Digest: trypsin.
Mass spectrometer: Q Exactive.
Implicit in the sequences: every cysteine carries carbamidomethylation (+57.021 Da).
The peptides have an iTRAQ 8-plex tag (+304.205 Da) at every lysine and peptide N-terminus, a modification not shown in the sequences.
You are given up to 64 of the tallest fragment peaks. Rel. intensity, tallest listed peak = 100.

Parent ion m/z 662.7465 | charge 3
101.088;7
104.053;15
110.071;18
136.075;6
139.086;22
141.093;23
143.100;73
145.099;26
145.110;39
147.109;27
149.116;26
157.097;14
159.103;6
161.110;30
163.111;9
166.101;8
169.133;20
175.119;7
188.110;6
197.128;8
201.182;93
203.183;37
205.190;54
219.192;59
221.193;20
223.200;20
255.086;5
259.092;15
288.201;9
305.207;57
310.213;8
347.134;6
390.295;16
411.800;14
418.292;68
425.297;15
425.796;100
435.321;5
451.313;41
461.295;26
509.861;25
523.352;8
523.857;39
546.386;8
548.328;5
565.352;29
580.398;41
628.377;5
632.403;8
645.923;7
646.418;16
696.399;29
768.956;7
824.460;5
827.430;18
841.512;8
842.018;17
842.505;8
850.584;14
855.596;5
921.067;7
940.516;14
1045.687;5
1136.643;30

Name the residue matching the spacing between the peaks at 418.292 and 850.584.
Between the peaks lies a gap of 432.292, matching lysine (K) with an iTRAQ 8-plex tag, for which the residue mass is 432.300.

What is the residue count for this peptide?
Length: 9 residues.

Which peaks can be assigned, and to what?
104.053 is imm(M); 305.207 is whole tag; 390.295 is a1; 418.292 is b1; 425.796 is b2++; 451.313 is y1; 523.857 is b4++; 548.328 is y2-NH3; 565.352 is y2; 580.398 is b5++; 645.923 is b6++; 696.399 is y3; 827.430 is y4; 850.584 is b2; 940.516 is y5; 1136.643 is y7

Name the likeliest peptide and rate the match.
1. IKPVLMMNK: confident

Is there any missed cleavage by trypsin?
It has none.

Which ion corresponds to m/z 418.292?
mz=418.292; ion=b1; description=the first residue (I), charge 1+

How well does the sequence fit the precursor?
The calculated m/z is 662.7505, so the error is -6.1 ppm.